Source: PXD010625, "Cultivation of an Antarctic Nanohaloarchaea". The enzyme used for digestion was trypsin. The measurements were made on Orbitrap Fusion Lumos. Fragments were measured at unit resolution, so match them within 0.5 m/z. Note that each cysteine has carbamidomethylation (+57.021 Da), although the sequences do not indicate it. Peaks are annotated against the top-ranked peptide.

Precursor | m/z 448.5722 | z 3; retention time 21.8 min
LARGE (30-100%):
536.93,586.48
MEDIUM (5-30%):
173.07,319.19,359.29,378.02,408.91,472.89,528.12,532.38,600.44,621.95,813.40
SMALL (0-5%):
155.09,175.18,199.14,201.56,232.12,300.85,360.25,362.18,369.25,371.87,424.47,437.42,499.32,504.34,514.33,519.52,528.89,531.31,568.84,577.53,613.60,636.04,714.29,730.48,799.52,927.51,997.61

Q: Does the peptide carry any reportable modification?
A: No.

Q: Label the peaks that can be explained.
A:
175.18 y1+
359.29 y3+
472.89 y8++
536.93 y9++
586.48 y10++
621.95 y11++
173.07 b2+
528.12 b5+
155.09 b2-H2O+

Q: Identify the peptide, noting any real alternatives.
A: TAVQQGREDLAR, secure

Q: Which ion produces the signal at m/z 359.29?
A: Ion: y3+. m/z: 359.29. Corresponds to the last 3 residues (LAR), charge 1+.

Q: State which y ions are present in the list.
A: y1, y3, y8, y9, y10 and y11.

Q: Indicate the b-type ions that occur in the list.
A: b2 and b5.